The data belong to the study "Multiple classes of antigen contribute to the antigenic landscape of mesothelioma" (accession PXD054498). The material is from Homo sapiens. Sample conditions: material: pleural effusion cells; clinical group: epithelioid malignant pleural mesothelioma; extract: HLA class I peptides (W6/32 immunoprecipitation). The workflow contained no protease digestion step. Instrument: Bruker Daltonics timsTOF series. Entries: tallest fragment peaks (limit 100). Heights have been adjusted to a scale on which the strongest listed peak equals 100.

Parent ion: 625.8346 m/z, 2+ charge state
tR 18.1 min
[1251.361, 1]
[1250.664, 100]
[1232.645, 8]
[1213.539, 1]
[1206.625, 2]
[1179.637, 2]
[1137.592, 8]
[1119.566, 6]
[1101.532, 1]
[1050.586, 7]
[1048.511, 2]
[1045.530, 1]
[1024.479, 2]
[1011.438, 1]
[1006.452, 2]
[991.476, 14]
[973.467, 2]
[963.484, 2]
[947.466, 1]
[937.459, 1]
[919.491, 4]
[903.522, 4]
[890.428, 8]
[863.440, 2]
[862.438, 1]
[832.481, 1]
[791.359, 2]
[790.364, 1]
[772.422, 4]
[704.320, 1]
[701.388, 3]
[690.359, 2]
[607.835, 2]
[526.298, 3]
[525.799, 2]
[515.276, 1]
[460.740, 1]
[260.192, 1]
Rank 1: AEFAERSVTKL [99%]
Modified residues: none; Elemental formula: C55H91N15O18; Precursor error: -9.6 ppm; Intensity explained: 74%; Bonds covered: 9 of 10; Source protein: Tropomyosin alpha-1 chain (TPM1, P09493); Observed mass: 1249.655 Da; Residues whose order the peaks leave open: E5-R6
Matched peaks: 260.192: y2, 525.799: y9 2+, 704.320: b6, 791.359: b7, 832.481: y7, 862.438: a8, 890.428: b8, 903.522: y8, 963.484: a9, 973.467: b9-H2O, 991.476: b9, 1050.586: y9, 1119.566: b10, 1179.637: y10, 1250.664: precursor